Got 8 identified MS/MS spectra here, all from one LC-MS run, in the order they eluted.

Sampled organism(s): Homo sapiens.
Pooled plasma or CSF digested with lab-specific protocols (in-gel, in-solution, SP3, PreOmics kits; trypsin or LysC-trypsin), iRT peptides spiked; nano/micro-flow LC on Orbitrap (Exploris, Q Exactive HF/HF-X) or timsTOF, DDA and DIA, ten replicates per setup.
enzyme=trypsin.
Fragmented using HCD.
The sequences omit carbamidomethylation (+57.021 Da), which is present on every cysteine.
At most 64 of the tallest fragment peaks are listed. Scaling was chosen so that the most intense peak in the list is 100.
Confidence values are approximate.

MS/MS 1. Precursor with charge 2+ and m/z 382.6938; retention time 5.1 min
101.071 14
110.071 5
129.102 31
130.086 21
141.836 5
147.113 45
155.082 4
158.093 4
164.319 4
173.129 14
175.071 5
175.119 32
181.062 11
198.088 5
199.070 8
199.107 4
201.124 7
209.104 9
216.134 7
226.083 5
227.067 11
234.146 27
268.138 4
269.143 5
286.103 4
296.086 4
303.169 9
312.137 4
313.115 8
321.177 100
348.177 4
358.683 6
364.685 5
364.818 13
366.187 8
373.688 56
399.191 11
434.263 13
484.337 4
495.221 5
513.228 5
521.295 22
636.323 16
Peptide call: QDSISSK
ID confidence: 0.99
Modifications: none
Share of listed intensity explained: 71%
Measured neutral mass: 763.373 Da
Assigned peaks: a1 at 101.071, y1-H2O at 129.102, y1-NH3 at 130.086, y1 at 147.113, internal-SI-CO at 173.129, internal-SS at 175.071, internal-SI at 201.124, y2-H2O at 216.134, b2-H2O at 226.083, b2-NH3 at 227.067, y2 at 234.146, y3-H2O at 303.169, b3-H2O at 313.115, y3 at 321.177, precursor-H2O++ at 373.688, y4 at 434.263, b5-H2O at 513.228, y5 at 521.295, y6 at 636.323

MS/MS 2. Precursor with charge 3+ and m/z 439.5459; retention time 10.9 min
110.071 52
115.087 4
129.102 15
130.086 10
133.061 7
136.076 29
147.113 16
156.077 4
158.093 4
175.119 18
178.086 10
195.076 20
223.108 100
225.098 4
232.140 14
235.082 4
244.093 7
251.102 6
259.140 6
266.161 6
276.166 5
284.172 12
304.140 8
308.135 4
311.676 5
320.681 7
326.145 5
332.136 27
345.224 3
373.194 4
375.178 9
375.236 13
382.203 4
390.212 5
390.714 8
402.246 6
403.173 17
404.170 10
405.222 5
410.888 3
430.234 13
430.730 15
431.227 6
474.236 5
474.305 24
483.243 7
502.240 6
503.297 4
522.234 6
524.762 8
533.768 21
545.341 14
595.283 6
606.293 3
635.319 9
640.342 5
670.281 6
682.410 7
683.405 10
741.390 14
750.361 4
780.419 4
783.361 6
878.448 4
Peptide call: SYTSHTNEIHK
ID confidence: 0.99
Modifications: none
Share of listed intensity explained: 48%
Organism: Homo sapiens
Measured neutral mass: 1315.616 Da
Assigned peaks: immonium H at 110.071, y1-H2O at 129.102, y1-NH3 at 130.086, immonium Y at 136.076, y1 at 147.113, a2 at 223.108, internal-SH at 225.098, internal-NE at 244.093, b2 at 251.102, y2-H2O at 266.161, y2 at 284.172, internal-TSH-H2O at 308.135, internal-TSH at 326.145, y8-H2O++ at 474.236, y8++ at 483.243, y9-H2O++ at 524.762, y9++ at 533.768, y10-H2O++ at 606.293, y5 at 640.342, y6 at 741.390, y7 at 878.448

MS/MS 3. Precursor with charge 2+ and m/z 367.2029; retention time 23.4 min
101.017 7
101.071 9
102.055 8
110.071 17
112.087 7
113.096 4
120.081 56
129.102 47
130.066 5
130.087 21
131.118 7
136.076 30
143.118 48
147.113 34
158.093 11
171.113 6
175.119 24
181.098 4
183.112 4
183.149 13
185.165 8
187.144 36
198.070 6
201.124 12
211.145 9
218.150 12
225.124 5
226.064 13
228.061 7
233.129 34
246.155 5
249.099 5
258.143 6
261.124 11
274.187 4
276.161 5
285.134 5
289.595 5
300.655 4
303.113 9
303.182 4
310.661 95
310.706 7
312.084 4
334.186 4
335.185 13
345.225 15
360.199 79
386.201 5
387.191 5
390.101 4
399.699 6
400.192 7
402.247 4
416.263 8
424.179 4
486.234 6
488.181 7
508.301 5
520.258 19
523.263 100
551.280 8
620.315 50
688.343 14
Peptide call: LPYGAGR
ID confidence: 0.98
Modifications: none
Share of listed intensity explained: 40%
Organism: Homo sapiens
Measured neutral mass: 732.391 Da
Assigned peaks: immonium R-NH3 at 112.087, immonium Y at 136.076, y1-NH3 at 158.093, y1 at 175.119, a2 at 183.149, b2 at 211.145, y6++ at 310.661, y4 at 360.199, y5 at 523.263, y6 at 620.315

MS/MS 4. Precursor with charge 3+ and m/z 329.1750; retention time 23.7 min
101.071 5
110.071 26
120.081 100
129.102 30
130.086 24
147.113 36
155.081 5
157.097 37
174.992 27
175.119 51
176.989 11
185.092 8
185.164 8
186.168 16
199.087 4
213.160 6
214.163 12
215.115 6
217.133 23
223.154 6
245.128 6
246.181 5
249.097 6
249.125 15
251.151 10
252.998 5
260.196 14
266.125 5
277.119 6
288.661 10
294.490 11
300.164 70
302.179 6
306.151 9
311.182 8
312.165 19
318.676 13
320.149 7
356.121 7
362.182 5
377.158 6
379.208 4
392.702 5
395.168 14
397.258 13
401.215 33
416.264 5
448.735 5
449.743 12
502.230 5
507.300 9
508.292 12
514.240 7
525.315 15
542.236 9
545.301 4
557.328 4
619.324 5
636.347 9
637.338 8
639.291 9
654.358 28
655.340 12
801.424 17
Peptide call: SPFEQHIK
ID confidence: 0.99
Modifications: none
Share of listed intensity explained: 68%
Organism: Homo sapiens
Measured neutral mass: 984.503 Da
Assigned peaks: immonium Q at 101.071, immonium H at 110.071, immonium F at 120.081, y1-H2O at 129.102, y1-NH3 at 130.086, y1 at 147.113, a2 at 157.097, b2 at 185.092, internal-PF-CO at 217.133, internal-HI-CO at 223.154, internal-PF at 245.128, internal-FE-CO at 249.125, internal-HI at 251.151, y2 at 260.196, internal-QH at 266.125, internal-FE at 277.119, y7+++ at 300.164, y5-H2O++ at 318.676, internal-EQH-H2O at 377.158, internal-QHI at 379.208, y6-NH3++ at 392.702, internal-EQH at 395.168, y3 at 397.258, y6++ at 401.215, y7++ at 449.743, internal-PFEQ at 502.230, y4-H2O at 507.300, y4-NH3 at 508.292, y4 at 525.315, internal-FEQH at 542.236, y5-H2O at 636.347, internal-PFEQH at 639.291, y5 at 654.358, y6 at 801.424

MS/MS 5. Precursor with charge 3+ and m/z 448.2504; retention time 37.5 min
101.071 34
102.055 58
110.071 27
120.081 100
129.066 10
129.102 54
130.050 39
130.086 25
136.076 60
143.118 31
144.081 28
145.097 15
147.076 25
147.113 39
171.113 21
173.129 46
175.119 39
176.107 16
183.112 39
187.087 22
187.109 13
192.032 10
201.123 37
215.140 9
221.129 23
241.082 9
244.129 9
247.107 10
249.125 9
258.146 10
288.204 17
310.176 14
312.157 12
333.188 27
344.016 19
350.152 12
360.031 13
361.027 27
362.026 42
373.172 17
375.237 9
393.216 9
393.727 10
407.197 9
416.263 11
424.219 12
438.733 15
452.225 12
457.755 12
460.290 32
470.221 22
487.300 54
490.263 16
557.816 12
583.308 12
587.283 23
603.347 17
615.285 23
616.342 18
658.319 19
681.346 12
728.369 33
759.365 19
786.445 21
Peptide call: EVTVQGLEPSRK
ID confidence: 0.99
Modifications: none
Share of listed intensity explained: 26%
Organism: Homo sapiens
Measured neutral mass: 1341.729 Da
Assigned peaks: immonium Q at 101.071, a1 at 102.055, y1-H2O at 129.102, y1-NH3 at 130.086, y1 at 147.113, a2 at 201.123, b3-H2O at 312.157, y7++ at 393.727, y8++ at 457.755, y4 at 487.300, y10++ at 557.816, y5 at 616.342, y7 at 786.445

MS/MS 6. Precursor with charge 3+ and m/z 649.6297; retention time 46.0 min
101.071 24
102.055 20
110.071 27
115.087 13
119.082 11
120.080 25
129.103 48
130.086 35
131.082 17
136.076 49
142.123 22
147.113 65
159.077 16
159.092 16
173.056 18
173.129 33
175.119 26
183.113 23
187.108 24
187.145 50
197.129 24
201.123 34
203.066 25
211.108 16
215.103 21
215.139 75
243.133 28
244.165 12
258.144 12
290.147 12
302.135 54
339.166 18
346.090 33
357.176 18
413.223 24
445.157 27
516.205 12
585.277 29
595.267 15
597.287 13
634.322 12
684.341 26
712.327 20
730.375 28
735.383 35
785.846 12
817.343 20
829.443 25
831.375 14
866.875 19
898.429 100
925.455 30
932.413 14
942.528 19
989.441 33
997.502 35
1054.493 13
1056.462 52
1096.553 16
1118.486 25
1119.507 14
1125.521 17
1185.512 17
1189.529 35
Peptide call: LTVDDDVAEGTM[Oxidation]VGDHTR
ID confidence: 0.99
Modifications: oxidation on M12
Share of listed intensity explained: 35%
Organism: Homo sapiens
Measured neutral mass: 1945.867 Da
Assigned peaks: immonium E at 102.055, immonium H at 110.071, y1 at 175.119, a2 at 187.145, b2-H2O at 197.129, b2 at 215.139, internal-DDD at 346.090, internal-VAEG at 357.176, y3 at 413.223, internal-VDDD at 445.157, y5 at 585.277, y11++ at 595.267, y6 at 684.341, y15++ at 817.343, y7 at 831.375, y16++ at 866.875, y8 at 932.413, y9 at 989.441, y10-CH4SO at 1054.493, y10 at 1118.486, y11-CH4SO at 1125.521, y11 at 1189.529

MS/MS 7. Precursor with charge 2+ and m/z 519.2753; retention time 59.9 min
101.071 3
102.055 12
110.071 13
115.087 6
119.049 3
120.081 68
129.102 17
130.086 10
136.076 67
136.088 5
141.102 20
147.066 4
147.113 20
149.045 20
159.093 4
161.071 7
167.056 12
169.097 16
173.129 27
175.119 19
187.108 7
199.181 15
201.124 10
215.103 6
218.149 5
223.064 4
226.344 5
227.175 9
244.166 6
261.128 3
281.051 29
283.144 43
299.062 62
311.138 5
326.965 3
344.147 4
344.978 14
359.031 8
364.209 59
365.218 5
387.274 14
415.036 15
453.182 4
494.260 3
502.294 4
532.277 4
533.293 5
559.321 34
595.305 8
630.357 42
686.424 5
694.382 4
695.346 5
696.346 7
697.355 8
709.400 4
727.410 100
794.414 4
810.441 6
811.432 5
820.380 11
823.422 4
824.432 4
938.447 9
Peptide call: FYPAGDVLR
ID confidence: 0.99
Modifications: none
Share of listed intensity explained: 53%
Organism: Homo sapiens
Measured neutral mass: 1036.536 Da
Assigned peaks: immonium F at 120.081, immonium Y at 136.076, internal-PA-CO at 141.102, internal-PA at 169.097, y1 at 175.119, internal-DV-CO at 187.108, internal-DV at 215.103, a2 at 283.144, b2 at 311.138, y7++ at 364.209, y3 at 387.274, y4 at 502.294, y5 at 559.321, y6 at 630.357, y7-H2O at 709.400, y7 at 727.410

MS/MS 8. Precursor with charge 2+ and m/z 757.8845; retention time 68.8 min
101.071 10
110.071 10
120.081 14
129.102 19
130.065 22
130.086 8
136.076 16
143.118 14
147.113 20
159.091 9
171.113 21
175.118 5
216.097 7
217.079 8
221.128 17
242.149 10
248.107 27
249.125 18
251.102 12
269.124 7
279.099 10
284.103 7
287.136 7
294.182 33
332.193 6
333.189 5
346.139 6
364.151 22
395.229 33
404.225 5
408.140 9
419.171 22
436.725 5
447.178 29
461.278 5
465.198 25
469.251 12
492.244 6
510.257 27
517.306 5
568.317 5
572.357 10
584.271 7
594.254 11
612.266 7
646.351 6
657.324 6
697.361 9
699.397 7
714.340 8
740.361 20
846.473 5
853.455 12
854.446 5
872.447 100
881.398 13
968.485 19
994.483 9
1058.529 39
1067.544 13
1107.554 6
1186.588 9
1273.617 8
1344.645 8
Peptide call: AVASQWPEELASAR
ID confidence: 0.99
Modifications: none
Share of listed intensity explained: 33%
Organism: Homo sapiens
Measured neutral mass: 1513.754 Da
Assigned peaks: immonium Q at 101.071, a2 at 143.118, immonium W at 159.091, b2 at 171.113, y1 at 175.118, b3 at 242.149, internal-ASQ-H2O at 269.124, internal-ASQ at 287.136, y3 at 333.189, y4 at 404.225, y8++ at 436.725, y5 at 517.306, y6 at 646.351, b7 at 740.361, y8-H2O at 854.446, y8 at 872.447, y9 at 1058.529, y10 at 1186.588, y11 at 1273.617, y12 at 1344.645